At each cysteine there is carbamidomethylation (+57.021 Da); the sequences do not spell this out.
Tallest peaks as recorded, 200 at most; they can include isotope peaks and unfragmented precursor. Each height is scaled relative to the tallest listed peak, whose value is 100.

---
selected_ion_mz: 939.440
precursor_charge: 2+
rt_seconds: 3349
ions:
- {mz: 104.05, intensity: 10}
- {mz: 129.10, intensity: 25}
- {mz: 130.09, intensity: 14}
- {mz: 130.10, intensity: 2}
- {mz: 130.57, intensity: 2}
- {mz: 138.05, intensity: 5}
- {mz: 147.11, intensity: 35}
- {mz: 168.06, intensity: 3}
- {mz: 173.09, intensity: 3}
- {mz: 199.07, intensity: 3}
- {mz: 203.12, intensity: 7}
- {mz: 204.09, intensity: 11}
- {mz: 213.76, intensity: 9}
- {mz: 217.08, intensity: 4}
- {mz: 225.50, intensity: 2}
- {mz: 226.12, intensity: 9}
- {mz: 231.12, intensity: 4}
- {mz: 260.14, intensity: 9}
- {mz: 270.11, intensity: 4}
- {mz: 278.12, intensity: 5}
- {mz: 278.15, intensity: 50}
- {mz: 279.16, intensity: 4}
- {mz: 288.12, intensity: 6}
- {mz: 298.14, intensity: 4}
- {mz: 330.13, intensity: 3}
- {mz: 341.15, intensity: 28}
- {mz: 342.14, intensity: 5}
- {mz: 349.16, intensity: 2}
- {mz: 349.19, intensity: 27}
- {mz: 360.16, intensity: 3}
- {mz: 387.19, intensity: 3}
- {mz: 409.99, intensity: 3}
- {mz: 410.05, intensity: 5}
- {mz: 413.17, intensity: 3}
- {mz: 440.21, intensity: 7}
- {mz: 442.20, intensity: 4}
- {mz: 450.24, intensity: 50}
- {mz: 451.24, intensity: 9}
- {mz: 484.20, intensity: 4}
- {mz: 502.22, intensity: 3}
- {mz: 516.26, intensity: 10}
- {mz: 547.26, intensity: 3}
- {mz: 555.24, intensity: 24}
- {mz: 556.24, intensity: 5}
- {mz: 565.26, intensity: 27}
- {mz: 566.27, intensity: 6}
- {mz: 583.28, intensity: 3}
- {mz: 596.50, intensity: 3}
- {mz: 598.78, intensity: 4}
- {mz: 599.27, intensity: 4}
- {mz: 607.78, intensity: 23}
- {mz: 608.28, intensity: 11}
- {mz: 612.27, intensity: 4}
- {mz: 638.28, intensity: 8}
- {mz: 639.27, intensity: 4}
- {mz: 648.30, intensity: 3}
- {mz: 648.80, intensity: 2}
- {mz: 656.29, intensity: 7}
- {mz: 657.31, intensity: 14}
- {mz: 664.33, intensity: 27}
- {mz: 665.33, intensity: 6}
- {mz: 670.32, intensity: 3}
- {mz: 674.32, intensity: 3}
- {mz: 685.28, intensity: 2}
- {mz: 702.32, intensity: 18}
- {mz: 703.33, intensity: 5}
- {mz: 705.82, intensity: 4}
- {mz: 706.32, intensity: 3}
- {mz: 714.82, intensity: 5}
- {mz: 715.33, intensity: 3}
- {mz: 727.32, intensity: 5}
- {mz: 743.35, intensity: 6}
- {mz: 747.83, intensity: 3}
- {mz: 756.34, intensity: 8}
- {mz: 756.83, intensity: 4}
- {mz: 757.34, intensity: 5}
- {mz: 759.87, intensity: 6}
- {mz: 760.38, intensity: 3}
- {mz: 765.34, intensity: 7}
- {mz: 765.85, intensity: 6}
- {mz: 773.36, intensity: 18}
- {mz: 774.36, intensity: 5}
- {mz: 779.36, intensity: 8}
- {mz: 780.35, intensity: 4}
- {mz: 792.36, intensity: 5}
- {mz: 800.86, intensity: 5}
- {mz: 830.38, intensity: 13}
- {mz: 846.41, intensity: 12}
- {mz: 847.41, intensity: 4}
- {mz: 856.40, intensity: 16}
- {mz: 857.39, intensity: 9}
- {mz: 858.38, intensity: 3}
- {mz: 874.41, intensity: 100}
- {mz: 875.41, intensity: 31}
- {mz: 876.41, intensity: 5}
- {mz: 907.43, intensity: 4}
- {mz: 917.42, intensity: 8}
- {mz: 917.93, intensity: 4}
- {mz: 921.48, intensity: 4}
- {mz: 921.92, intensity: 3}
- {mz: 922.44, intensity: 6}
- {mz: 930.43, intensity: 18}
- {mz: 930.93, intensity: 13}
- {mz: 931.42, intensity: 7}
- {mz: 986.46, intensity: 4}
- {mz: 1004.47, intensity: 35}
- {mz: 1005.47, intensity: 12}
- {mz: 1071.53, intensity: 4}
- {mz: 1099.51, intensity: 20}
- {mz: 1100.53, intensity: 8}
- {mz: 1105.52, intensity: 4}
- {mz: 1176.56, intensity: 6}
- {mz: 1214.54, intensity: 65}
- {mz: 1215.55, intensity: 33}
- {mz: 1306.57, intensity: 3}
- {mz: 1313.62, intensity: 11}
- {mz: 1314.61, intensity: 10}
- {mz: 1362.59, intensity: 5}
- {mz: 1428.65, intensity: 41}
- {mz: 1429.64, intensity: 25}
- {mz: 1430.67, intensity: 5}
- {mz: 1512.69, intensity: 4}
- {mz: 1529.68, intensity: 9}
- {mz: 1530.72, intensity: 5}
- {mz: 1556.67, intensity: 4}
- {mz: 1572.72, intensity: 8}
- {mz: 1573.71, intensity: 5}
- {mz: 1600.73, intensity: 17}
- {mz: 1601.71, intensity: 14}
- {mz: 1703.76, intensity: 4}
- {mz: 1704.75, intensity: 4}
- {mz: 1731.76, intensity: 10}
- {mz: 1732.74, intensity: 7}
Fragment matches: y1 +K = 147.11 | y2 +M = 278.15 | y3 +A = 349.19 | y4 +T = 450.24 | y5 +D = 565.26 | y6 +V = 664.33 | y7 +D = 779.36 | y8 +Q = 907.43 | y9 +P = 1004.47 | y10 +T = 1105.52 | y11 +A = 1176.56 | y14++ +RGE = 759.87 | b2 +MV = 231.12 | b3 +E = 360.16 | b4 +R = 516.26 | b6 +GE = 702.32 | b7 +A = 773.36 | b8 +T = 874.41 | b10 +PQ = 1099.51 | b11 +D = 1214.54 | b11++ = 607.78 | b12 +V = 1313.62 | b12++ = 657.31 | b13 +D = 1428.65 | b13++ = 714.82 | b14 +T = 1529.68 | b14++ = 765.34 | b15 +A = 1600.73 | b15++ = 800.86 | b16 +M = 1731.76 | y1-H2O = 129.10 | y1-NH3 = 130.09 | y2-H2O = 260.14 | y5-H2O = 547.26 | y9-H2O = 986.46 | b7-NH3 = 756.34 | b8-H2O = 856.40 | b11-H2O++ = 598.78 | b11-NH3++ = 599.27 | b12-H2O++ = 648.30 | b13-H2O++ = 705.82 | b15-NH3++ = 792.36 | a2 = 203.12 | a8 = 846.41 | a10 = 1071.53 | a16 = 1703.76 | prec-H2O++ = 930.43 | internal AT = 173.09 | internal DT-H2O = 199.07 | internal DT = 217.08 | internal PQ = 226.12 | internal DTA-H2O = 270.11 | internal DTA = 288.12 | internal DVD = 330.13 | internal PQD = 341.15 | internal PQDV = 440.21 | internal PQDVD = 555.24 | internal PQDVDT = 656.29 | imm M = 104.05 | y2 M+1 = 279.16 | internal PQD M+1 = 342.14 | y4 M+1 = 451.24 | internal PQDVD M+1 = 556.24 | y5 M+1 = 566.27 | b11++ M+1 = 608.28 | b12-H2O++ M+1 = 648.80 | y6 M+1 = 665.33 | b6 M+1 = 703.33 | b13-H2O++ M+1 = 706.32 | b7-NH3 M+1 = 757.34 | b14++ M+1 = 765.85 | b7 M+1 = 774.36 | a8 M+1 = 847.41 | b8 M+1 = 875.41 | b8 M+2 = 876.41 | prec-H2O++ M+1 = 930.93 | y9 M+1 = 1005.47 | b11 M+1 = 1215.55 | b12 M+1 = 1314.61 | b13 M+1 = 1429.64
Peptide call: MVERGEATPQDVDTAMK [confident, 99%]
Modifications: none
Formula: C76H128N22O29S2
Cleavages seen: 14 of 16
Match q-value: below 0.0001
Source protein: Hydroxyacyl-coenzyme A dehydrogenase, mitochondrial (DPMN_035721, A0A9D4RN86)
Neutral mass: 1876.865 Da
Order not fixed by the main ion series: M1-V2, G5-E6

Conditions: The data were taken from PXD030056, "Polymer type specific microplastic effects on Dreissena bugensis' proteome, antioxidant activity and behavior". Origin (species): Dreissena rostriformis bugensis. Conditions of this sample: material: digestive gland. Proteolysis: trypsin. Instrument for these spectra: Q Exactive HF-X.